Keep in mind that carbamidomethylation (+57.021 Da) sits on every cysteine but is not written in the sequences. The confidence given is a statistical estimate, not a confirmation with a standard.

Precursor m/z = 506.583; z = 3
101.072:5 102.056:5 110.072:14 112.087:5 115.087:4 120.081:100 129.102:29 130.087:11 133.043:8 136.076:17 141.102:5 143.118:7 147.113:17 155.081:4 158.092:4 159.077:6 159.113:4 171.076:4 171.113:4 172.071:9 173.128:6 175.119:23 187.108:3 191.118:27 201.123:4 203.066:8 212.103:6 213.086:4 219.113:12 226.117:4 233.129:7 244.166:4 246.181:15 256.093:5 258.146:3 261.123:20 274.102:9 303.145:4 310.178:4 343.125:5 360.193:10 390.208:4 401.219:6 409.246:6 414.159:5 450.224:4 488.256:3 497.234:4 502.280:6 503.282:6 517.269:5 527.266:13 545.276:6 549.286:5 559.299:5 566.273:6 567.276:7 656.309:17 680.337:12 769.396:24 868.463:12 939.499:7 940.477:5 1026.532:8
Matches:
#1 FASDASAVIEHTNR, near certain
Intensity explained: 52% | Bond coverage: 10 of 13 | Protein match: Glutamine--fructose-6-phosphate aminotransferase [isomerizing] 1 (GFPT1, Q06210) | Residues: 277-290 | Organism: Homo sapiens | Measured neutral mass: 1516.727 Da
Marked peaks: 175.12 is y1+, 390.21 is y3+, 527.27 is y4+, 656.31 is y5+, 769.40 is y6+, 868.46 is y7+, 939.50 is y8+, 1026.53 is y9+, 549.29 is y10++, 219.11 is b2+, 158.09 is y1-NH3+, 191.12 is a2+, 143.12 is int AV-CO, 159.08 is int AS, 171.11 is int AV, 203.07 is int SD, 256.09 is int ASD-H2O, 258.15 is int SAV, 274.10 is int ASD, 102.06 is imm(E), 110.07 is imm(H), 112.09 is imm(R-NH3), 120.08 is imm(F)

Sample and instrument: Sampled organism(s): Homo sapiens. Sample conditions: material: liver tissue; method: LC-MS/MS, Q Exactive HF. For these spectra the fragmentation method was HCD.